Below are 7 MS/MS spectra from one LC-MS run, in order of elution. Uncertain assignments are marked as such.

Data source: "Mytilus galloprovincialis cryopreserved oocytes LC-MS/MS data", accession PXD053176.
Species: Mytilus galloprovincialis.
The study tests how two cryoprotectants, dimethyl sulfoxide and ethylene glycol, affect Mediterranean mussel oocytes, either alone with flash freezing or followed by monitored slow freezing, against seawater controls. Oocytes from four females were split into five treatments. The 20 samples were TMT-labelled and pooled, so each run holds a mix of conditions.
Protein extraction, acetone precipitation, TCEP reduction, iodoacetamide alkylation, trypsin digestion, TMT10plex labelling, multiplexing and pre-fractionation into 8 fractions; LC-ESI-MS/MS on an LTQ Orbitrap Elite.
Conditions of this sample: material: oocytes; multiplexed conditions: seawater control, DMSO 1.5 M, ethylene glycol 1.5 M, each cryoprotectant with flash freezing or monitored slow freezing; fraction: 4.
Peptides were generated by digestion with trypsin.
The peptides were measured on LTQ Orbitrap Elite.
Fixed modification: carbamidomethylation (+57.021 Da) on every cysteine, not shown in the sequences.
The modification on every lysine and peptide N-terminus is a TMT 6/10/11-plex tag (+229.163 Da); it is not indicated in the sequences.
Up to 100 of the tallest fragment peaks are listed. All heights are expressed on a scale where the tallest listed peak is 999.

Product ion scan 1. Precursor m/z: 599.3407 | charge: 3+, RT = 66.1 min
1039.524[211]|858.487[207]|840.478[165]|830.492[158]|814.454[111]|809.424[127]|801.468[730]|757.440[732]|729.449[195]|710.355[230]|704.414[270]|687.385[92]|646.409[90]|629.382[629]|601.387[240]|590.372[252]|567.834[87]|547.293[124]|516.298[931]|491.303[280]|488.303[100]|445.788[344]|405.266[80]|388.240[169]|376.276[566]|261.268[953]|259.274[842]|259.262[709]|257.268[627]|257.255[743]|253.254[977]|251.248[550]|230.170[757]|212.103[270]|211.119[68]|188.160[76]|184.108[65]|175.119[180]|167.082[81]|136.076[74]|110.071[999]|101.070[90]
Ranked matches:
* GTQLQTHPNVDK 99%
Formula: C72[13C]8H132N20[15N]2O24 | Share of listed intensity explained: 52% | Cleavages seen: 10 of 11 | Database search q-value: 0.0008 | Source protein: Coatomer subunit delta (MGAL_10B042941, A0A8B6E248)
Assigned peaks: 376.276 y1; 491.303 y2; 590.372 y3; 704.414 y4; 801.468 y5; 388.240 b2; 516.298 b3; 629.382 b4; 757.440 b5; 858.487 b6; 687.385 y4-NH3; 840.478 b6-H2O; 488.303 a3; 601.387 a4; 729.449 a5; 830.492 a6; 184.108 internal-PN-CO; 212.103 internal-PN; 101.070 imm Q; 110.071 imm H; 230.170 cleaved tag

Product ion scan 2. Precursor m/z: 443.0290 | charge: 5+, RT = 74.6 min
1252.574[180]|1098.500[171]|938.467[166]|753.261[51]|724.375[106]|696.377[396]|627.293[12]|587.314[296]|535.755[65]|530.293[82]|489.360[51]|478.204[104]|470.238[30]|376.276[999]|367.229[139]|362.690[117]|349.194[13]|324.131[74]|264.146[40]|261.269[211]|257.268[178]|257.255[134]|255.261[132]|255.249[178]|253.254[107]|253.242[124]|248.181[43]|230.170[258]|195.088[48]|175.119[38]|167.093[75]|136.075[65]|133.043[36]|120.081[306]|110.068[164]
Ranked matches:
* HYGHVDCPGHADFIK 99%
Formula: C94[13C]8H149N25[15N]2O26S | Share of listed intensity explained: 71% | Cleavages seen: 9 of 14 | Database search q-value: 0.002 | Source protein: Elongation factor Tu, mitochondrial (MGAL_10B052720, A0A8B6EGY0)
Assigned peaks: 376.276 y1; 489.360 y2; 367.229 b1; 530.293 b2; 587.314 b3; 724.375 b4; 362.690 b4++; 938.467 b6; 1098.500 b7; 1252.574 b9; 696.377 a4; 167.093 internal-GH-CO; 195.088 internal-GH; 324.131 internal-HAD; 478.204 internal-PGHAD; 120.081 imm F; 133.043 imm C(cam); 136.075 imm Y; 230.170 cleaved tag

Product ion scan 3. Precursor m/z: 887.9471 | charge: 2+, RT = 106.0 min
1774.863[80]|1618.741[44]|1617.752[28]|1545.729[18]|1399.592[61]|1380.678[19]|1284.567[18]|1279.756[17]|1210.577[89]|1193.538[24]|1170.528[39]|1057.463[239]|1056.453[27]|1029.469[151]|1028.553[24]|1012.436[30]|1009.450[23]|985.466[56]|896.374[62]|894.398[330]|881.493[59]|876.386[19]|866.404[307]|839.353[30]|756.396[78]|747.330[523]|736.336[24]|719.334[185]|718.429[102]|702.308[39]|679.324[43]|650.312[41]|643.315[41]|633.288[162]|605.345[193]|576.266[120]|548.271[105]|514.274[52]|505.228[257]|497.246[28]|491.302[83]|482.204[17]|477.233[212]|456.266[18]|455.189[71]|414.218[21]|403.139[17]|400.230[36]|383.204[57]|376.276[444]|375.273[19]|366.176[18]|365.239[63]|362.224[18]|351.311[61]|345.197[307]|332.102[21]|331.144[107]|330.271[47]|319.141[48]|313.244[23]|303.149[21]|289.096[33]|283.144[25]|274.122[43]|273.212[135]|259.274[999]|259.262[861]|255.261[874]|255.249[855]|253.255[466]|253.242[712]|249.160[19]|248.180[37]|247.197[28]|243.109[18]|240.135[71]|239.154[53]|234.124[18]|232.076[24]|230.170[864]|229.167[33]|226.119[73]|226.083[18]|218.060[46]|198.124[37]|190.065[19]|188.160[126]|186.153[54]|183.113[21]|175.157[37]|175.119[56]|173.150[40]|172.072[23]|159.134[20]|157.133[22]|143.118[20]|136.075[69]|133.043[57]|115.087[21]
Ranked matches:
* DCAGNFYINDK 99%
Formula: C72[13C]8H121N17[15N]2O24S | Share of listed intensity explained: 40% | Cleavages seen: 10 of 10 | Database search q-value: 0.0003 | Source protein: Multifunctional fusion protein (MGAL_10B087432, A0A8B6HF71)
Assigned peaks: 376.276 y1; 491.302 y2; 605.345 y3; 718.429 y4; 881.493 y5; 1028.553 y6; 345.197 b1; 505.228 b2; 576.266 b3; 633.288 b4; 747.330 b5; 894.398 b6; 1057.463 b7; 876.386 b6-H2O; 477.233 a2; 548.271 a3; 719.334 a5; 866.404 a6; 1029.469 a7; 243.109 internal-AGN; 289.096 internal-CAG; 319.141 internal-GNF; 403.139 internal-CAGN; 482.204 internal-GNFY; 133.043 imm C(cam); 136.075 imm Y; 230.170 cleaved tag

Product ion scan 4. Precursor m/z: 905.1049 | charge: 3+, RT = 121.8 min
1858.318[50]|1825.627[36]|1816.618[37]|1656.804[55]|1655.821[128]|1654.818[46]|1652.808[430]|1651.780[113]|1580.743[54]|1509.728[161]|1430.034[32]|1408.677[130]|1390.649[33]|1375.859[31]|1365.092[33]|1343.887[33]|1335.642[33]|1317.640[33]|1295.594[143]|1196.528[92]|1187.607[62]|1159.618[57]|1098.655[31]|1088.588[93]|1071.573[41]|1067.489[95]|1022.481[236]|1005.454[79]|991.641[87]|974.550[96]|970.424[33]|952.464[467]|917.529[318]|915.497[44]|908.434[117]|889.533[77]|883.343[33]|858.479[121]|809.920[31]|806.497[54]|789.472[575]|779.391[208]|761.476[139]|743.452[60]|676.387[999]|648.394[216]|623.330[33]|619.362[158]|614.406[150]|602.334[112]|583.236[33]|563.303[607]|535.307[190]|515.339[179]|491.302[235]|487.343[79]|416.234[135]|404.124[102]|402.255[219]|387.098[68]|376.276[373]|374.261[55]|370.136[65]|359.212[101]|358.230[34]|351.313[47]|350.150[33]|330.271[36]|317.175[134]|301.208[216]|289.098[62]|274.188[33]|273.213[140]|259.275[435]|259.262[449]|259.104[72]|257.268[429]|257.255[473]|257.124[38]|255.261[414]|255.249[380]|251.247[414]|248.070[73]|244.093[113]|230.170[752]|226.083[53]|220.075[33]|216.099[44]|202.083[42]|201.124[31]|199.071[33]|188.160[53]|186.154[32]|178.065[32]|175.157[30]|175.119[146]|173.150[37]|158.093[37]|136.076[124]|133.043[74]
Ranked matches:
* EGFLLQGNSCQDINECQDK 99%
Formula: C107[13C]8H183N29[15N]2O40S2 | Share of listed intensity explained: 43% | Cleavages seen: 14 of 18 | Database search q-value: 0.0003 | Source protein: Low-density lipoprotein receptor-related protein 4 (MGAL_10B090227, A0A8B6H8C3)
Assigned peaks: 376.276 y1; 491.302 y2; 619.362 y3; 779.391 y4; 908.434 y5; 1022.481 y6; 359.212 b1; 416.234 b2; 563.303 b3; 676.387 b4; 789.472 b5; 917.529 b6; 974.550 b7; 1088.588 b8; 602.334 y3-NH3; 1005.454 y6-NH3; 1067.489 y16-NH3++; 1071.573 b8-NH3; 1317.640 b10-H2O; 535.307 a3; 648.394 a4; 761.476 a5; 889.533 a6; 259.104 internal-GNS; 404.124 internal-CQD; 133.043 imm C(cam); 230.170 cleaved tag

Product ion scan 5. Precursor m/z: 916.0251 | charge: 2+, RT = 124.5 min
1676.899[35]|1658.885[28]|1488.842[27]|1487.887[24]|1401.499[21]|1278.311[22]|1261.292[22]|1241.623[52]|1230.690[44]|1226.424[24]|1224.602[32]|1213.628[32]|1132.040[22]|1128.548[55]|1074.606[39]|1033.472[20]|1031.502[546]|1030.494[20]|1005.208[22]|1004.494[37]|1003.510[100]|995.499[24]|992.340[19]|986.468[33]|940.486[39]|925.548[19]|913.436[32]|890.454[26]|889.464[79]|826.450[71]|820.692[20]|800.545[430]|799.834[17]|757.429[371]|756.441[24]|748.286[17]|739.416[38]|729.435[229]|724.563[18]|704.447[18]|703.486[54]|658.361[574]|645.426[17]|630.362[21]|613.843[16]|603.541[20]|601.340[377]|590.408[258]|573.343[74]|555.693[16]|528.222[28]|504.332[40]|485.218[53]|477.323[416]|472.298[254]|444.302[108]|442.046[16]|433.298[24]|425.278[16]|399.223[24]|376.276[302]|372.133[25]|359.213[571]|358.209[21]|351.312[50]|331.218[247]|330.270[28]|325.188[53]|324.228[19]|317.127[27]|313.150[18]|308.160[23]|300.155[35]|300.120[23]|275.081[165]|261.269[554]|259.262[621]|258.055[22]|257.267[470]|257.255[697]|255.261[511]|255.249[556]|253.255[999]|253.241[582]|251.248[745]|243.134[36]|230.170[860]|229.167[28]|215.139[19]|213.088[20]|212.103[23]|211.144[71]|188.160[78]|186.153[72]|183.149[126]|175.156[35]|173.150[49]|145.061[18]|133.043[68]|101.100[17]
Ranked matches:
* ELEGVCNPIITK 99%
Formula: C75[13C]8H141N17[15N]2O24S | Share of listed intensity explained: 44% | Cleavages seen: 10 of 11 | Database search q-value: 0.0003
Assigned peaks: 376.276 y1; 477.323 y2; 590.408 y3; 703.486 y4; 800.545 y5; 359.213 b1; 472.298 b2; 601.340 b3; 658.361 b4; 757.429 b5; 1031.502 b7; 1128.548 b8; 739.416 b5-H2O; 1224.602 b9-NH3; 331.218 a1; 444.302 a2; 573.343 a3; 630.362 a4; 729.435 a5; 1003.510 a7; 300.155 internal-LEG; 317.127 internal-GVC; 324.228 internal-PII; 325.188 internal-NPI; 372.133 internal-CNP; 399.223 internal-LEGV; 425.278 internal-PIIT; 485.218 internal-CNPI; 133.043 imm C(cam); 230.170 cleaved tag

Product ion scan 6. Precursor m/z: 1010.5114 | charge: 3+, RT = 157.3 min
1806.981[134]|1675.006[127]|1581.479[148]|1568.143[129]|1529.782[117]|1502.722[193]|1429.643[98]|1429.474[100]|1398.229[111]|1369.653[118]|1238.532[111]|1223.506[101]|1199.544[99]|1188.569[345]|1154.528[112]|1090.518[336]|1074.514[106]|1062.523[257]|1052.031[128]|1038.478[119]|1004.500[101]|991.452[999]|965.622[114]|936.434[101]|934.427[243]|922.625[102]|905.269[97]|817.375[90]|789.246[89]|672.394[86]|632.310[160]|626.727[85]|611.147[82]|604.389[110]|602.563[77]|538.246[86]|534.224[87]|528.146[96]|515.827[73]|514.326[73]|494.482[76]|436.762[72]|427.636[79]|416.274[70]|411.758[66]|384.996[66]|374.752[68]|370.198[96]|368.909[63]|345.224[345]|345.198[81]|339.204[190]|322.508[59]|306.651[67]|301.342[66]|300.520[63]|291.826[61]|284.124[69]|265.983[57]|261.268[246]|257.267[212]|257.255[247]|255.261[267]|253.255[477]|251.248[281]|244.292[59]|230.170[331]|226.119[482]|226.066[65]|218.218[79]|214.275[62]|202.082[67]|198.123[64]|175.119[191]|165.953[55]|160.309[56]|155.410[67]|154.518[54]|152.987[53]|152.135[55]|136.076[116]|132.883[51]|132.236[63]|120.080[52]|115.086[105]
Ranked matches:
* EGTDSSQGVPQIVSNINACQAIADAVR 90%
Formula: C122[13C]4H210N37[15N]O46S | Share of listed intensity explained: 32% | Cleavages seen: 8 of 26 | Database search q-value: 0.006 | Source protein: T-complex protein 1 subunit eta (MGAL_10B032682, A0A8B6BET1)
Assigned peaks: 175.119 y1; 345.224 y3; 1188.569 y11; 1502.722 y14; 632.310 b4; 934.427 b7; 991.452 b8; 1090.518 b9; 1062.523 a9; 1004.500 parent-H2O+++; 339.204 internal-PQI; 230.170 cleaved tag

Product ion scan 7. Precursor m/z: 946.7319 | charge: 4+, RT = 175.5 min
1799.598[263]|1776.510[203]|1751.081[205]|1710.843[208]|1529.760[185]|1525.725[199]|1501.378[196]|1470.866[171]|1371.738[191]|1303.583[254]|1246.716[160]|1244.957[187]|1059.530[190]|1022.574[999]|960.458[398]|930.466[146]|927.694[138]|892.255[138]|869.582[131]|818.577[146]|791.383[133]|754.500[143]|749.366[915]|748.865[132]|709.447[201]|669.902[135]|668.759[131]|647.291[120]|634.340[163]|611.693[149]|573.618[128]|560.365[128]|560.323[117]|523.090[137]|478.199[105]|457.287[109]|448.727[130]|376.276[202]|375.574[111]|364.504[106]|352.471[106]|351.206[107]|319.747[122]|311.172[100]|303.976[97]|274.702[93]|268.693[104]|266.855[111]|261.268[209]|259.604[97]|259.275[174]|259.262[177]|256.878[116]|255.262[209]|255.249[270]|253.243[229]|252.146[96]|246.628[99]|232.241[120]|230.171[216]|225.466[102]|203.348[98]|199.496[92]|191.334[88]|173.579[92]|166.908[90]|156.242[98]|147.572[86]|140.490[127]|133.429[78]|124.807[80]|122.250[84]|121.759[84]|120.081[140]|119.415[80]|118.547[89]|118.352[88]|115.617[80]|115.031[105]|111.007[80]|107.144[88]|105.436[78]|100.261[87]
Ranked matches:
* EFQDPNVCAFM(ox)VEPIQGEAGVVVPSEGYLK 60%
Assigned peaks: 376.276 y1; 709.447 y4; 1022.574 y7; 634.340 b3; 749.366 b4; 960.458 b6; 1059.530 b7; 311.172 internal-PNV; 120.081 imm F; 230.171 cleaved tag